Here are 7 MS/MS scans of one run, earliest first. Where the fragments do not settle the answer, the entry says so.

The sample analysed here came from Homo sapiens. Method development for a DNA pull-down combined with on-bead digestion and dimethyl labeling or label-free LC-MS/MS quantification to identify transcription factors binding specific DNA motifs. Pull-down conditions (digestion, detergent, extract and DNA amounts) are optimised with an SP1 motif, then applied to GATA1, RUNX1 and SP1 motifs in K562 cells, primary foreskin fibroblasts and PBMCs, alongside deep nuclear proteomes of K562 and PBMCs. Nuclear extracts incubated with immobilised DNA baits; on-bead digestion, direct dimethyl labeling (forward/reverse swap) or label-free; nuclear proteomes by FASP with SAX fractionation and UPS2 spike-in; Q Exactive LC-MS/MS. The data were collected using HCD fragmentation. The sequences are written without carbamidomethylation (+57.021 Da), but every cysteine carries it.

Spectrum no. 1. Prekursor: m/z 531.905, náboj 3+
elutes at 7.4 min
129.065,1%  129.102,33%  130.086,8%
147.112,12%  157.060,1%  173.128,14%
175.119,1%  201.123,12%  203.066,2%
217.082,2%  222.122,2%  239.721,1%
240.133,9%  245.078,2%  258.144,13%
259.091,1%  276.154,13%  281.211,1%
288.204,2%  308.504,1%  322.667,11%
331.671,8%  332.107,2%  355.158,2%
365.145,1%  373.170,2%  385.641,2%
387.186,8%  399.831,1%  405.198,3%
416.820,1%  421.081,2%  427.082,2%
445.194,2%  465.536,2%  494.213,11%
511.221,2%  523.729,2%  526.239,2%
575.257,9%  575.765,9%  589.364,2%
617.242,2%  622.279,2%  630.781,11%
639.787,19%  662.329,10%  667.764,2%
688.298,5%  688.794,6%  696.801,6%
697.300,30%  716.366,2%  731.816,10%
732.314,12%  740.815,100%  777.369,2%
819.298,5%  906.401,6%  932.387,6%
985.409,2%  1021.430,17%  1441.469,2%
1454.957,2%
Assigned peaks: 147.112 (y1 +K), 276.154 (y2 +E), 405.198 (y3 +E), 662.329 (y5 +EK), 331.671 (y5^2), 777.369 (y6 +D), 906.401 (y7 +E), 1021.430 (y8 +D), 511.221 (y8^2), 575.257 (y9^2 +K), 639.787 (y10^2 +E), 697.300 (y11^2 +D), 740.815 (y12^2 +S), 494.213 (y12^3), 201.123 (b2 +IS), 445.194 (b4 +DE), 932.387 (b8), 129.102 (y1-18), 130.086 (y1-17), 258.144 (y2-18), 387.186 (y3-18), 322.667 (y5-18^2), 630.781 (y10-18^2), 688.298 (y11-18^2), 688.794 (y11-17^2), 731.816 (y12-18^2), 732.314 (y12-17^2), 173.128 (a2), 526.239 (prec-17^3), 203.066 (int. SD), 217.082 (int. DE-28), 245.078 (int. DE), 259.091 (int. EE), 332.107 (int. SDE), 355.158 (int. DEK-18), 373.170 (int. DEK)
Peptide: ISDEKDEDEKEEK
Est. probability: 90%
Also possible: none
Protein match: DNA (cytosine-5)-methyltransferase 1 (DNMT1, P26358)
Observed mass: 1592.693 Da

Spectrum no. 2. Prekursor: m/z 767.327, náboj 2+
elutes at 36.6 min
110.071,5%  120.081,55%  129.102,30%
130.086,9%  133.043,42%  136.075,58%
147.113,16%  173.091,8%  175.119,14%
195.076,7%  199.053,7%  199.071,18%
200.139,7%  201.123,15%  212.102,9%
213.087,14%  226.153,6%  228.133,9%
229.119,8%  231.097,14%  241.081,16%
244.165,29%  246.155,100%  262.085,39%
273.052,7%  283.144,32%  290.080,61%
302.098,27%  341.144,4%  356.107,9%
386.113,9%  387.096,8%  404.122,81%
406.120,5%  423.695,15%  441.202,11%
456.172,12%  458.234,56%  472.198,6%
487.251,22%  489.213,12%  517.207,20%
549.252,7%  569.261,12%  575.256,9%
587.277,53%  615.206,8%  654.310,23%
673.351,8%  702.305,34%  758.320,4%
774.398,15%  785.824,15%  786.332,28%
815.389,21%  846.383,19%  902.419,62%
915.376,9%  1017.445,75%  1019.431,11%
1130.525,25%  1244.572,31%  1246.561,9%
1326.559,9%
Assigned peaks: 175.119 (y1 +R), 246.155 (y2 +A), 458.234 (y4 +PD), 587.277 (y5 +E), 702.305 (y6 +D), 815.389 (y7 +L), 902.419 (y8 +S), 1017.445 (y9 +D), 1130.525 (y10 +L), 1244.572 (y11 +N), 290.080 (b2 +CE), 404.122 (b3 +N), 517.207 (b4 +L), 569.261 (y5-18), 386.113 (b3-18), 387.096 (b3-17), 615.206 (b5-17), 133.043 (a1), 262.085 (a2), 489.213 (a4), 758.320 (prec-18^2), 200.139 (int. NL-28), 201.123 (int. SL), 213.087 (int. PD), 228.133 (int. NL), 229.119 (int. LD)
Peptide: CENLDSLDEPDAR
Est. probability: 99%
Also possible: none
Protein match: AP-2 complex subunit beta (AP2B1, P63010)
Observed mass: 1532.639 Da

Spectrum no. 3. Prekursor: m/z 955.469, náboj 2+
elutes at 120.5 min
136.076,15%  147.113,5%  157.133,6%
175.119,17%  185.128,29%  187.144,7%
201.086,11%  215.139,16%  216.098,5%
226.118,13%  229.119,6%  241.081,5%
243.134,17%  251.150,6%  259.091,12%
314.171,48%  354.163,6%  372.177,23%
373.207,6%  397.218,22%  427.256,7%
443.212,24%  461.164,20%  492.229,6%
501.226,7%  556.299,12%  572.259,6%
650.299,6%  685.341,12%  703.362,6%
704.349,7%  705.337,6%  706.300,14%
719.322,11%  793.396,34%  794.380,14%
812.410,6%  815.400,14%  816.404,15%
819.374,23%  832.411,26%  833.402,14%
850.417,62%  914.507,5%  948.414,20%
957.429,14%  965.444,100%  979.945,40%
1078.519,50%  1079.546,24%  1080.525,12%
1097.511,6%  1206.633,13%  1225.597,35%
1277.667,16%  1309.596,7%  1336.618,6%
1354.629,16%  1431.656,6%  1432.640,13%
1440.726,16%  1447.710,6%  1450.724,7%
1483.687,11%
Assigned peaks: 397.218 (y3 +HIQ), 793.396 (y7), 850.417 (y8 +G), 965.444 (y9 +N[Deamidated]), 1078.519 (y10 +I), 1225.597 (y11 +F), 1354.629 (y12 +E), 1483.687 (y13 +E), 185.128 (b2 +LA), 314.171 (b3 +E), 427.256 (b4 +L), 556.299 (b5 +E), 685.341 (b6 +E), 832.411 (b7 +F), 243.134 (y2-17), 948.414 (y9-17), 1336.618 (y12-18), 157.133 (a2), 201.086 (int. AE), 229.119 (int. IN[Deamidated]), 241.081 (int. EE-18), 251.150 (int. HI), 259.091 (int. EE), 354.163 (int. ELE-18), 372.177 (int. ELE), 443.212 (int. AELE)
Peptide: LAELEEFIN[Deamidated]GPNNAHIQ
Est. probability: 99%
Also possible: none
Protein match: Clathrin heavy chain 1 (CLTC, Q00610)
Observed mass: 1908.923 Da

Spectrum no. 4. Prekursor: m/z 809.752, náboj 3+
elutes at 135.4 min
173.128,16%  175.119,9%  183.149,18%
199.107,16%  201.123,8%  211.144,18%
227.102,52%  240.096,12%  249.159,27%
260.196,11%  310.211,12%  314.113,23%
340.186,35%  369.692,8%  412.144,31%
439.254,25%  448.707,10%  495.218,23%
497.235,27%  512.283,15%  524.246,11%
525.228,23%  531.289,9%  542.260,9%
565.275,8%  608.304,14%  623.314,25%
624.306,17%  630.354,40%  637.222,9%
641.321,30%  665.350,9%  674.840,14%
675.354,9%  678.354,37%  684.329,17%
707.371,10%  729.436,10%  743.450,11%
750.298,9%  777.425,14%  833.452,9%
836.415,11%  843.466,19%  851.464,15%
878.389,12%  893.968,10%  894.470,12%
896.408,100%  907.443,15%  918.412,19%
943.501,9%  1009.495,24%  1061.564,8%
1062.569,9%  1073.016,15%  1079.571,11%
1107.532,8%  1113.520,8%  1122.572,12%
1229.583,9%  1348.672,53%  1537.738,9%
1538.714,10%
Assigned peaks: 260.196 (y2 +LK), 512.283 (y4 +HD), 684.329 (y6 +GD), 896.408 (y8 +PD), 448.707 (y8^2), 1009.495 (y9 +L), 1122.572 (y10 +I), 1348.672 (y12 +PE), 674.840 (y12^2), 893.968 (y16^2), 943.501 (y17^2 +V), 542.260 (b5), 641.321 (b6 +V), 851.464 (b8 +PI), 1079.571 (b10 +VE), 878.389 (y8-18), 240.096 (b2-17), 412.144 (b4-17), 524.246 (b5-18), 525.228 (b5-17), 623.314 (b6-18), 624.306 (b6-17), 833.452 (b8-18), 1061.564 (b10-18), 183.149 (int. PI-28), 199.107 (int. EP-28), 211.144 (int. PI), 227.102 (int. EP), 310.211 (int. IVP), 340.186 (int. PEI), 439.254 (int. PIVE), 637.222 (int. PDGDHD), 665.350 (int. PIVEPE), 894.470 (y16^2 13C), 1062.569 (b10-18 13C)
Peptide: QQN[Deamidated]GIVPIVEPEILPDGDHDLK
Est. probability: 80%
Also possible: QQ[Deamidated]NGIVPIVEPEILPDGDHDLK, probability 5%
Positional isomers that this scan does not fully resolve.
Observed mass: 2426.234 Da

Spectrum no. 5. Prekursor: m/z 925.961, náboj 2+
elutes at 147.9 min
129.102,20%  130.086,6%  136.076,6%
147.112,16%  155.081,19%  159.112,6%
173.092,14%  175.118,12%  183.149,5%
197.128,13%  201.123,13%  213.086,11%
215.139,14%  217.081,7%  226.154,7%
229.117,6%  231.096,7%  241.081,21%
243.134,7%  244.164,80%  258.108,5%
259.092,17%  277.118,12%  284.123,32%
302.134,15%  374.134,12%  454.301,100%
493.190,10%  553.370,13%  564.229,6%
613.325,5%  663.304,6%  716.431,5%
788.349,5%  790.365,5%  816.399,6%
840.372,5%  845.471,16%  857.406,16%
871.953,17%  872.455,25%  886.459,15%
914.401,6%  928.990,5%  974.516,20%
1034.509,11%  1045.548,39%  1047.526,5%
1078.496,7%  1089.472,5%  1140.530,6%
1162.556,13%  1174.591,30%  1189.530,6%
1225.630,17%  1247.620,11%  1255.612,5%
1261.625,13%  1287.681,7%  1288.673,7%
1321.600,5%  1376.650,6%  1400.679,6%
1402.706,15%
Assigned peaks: 147.112 (y1 +K), 244.164 (y2 +P), 454.301 (y4 +PL), 553.370 (y5 +V), 716.431 (y6 +Y), 845.471 (y7 +E), 974.516 (y8 +E), 1045.548 (y9 +A), 1174.591 (y10 +E), 1287.681 (y11 +L), 1402.706 (y12 +D), 173.092 (b2 +AT), 302.134 (b3 +E), 564.229 (b5 +FD), 129.102 (y1-18), 130.086 (y1-17), 226.154 (y2-18), 155.081 (b2-18), 284.123 (b3-18), 788.349 (b7-18), 197.128 (int. VP), 201.123 (int. DL-28), 213.086 (int. TE-18), 215.139 (int. LE-28), 229.117 (int. DL), 231.096 (int. TE), 241.081 (int. EE-18), 243.134 (int. LE), 259.092 (int. EE), 277.118 (int. EF), 493.190 (int. TEFD), 136.076 (Imm-Y), 1288.673 (y11 13C)
Peptide: ATEFDLEAEEYVPLPK
Est. probability: 90%
Also possible: none
Protein match: RuvB-like 1 (RUVBL1, Q9Y265)
Observed mass: 1849.907 Da

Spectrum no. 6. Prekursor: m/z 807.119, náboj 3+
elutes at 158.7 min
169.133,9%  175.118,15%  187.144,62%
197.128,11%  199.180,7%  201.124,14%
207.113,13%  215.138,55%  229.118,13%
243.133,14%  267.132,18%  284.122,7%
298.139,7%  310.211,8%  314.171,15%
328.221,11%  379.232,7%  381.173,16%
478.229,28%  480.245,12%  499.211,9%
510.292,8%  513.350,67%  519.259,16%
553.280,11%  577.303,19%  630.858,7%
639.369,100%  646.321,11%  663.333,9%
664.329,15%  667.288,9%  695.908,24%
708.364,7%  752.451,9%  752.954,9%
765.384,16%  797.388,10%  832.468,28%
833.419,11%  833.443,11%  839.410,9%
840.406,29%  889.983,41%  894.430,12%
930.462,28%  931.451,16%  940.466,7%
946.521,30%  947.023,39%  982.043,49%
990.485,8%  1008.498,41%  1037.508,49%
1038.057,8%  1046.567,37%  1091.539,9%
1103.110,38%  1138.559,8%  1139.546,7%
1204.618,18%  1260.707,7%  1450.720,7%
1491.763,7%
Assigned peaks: 175.118 (y1 +R), 513.350 (y4 +KPL), 639.369 (y11^2), 695.908 (y12^2 +L), 752.451 (y13^2 +I), 832.468 (y14^2 +C), 889.983 (y15^2 +D), 946.521 (y16^2 +L), 982.043 (y17^2 +A), 1046.567 (y18^2 +E), 1103.110 (y19^2 +L), 215.138 (b2 +TL), 328.221 (b3 +L), 1260.707 (y11-17), 630.858 (y11-17^2), 1038.057 (y18-17^2), 197.128 (b2-18), 310.211 (b3-18), 510.292 (b5-18), 187.144 (a2), 201.124 (int. LD-28), 229.118 (int. LD), 243.133 (int. LE), 314.171 (int. LEA), 752.954 (y13^2 13C), 947.023 (y16^2 13C)
Peptide: TLLEALDCILPPTRPTDKPLR
Est. probability: 99%
Also possible: none
Observed mass: 2418.335 Da

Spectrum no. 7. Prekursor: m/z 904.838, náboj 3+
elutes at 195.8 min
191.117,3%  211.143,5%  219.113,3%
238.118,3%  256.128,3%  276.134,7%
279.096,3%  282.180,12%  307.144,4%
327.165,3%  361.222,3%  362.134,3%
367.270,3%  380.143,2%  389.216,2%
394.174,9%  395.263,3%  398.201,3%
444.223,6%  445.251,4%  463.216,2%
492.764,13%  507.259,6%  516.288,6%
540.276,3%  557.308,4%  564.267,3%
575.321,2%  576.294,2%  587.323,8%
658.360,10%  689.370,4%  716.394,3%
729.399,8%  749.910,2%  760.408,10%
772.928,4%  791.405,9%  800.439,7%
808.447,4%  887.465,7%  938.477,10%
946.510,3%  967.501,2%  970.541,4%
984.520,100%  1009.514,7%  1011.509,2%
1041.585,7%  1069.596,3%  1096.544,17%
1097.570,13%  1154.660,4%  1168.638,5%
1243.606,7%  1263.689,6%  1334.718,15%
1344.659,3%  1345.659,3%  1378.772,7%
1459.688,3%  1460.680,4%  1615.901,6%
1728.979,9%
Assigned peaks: 445.251 (y5), 516.288 (y6 +A), 587.323 (y7 +A), 658.360 (y8 +A), 729.399 (y9 +A), 800.439 (y10 +A), 887.465 (y11 +S), 984.520 (y12 +P), 492.764 (y12^2), 1168.638 (y14 +AI), 1378.772 (y16 +PL), 1069.596 (y24^2), 219.113 (b2 +AF), 276.134 (b3 +G), 389.216 (b4 +L), 575.321 (b6 +SV), 540.276 (b11^2), 1263.689 (b13 +AL), 1334.718 (b14 +A), 716.394 (b15^2 +P), 772.928 (b16^2 +L), 1615.901 (b17 +A), 808.447 (b17^2), 1728.979 (b18 +I), 967.501 (y12-17), 557.308 (b6-18), 191.117 (a2), 361.222 (a4), 211.143 (int. PL), 238.118 (int. PSA-18), 256.128 (int. PSA), 282.180 (int. LAP), 327.165 (int. PSAA), 395.263 (int. LAPL), 398.201 (int. SVPN)
Peptide: AFGLSVPNVHGALAPLAIPSAAAAAAAAGR
Est. probability: 99%
Also possible: none
Observed mass: 2711.492 Da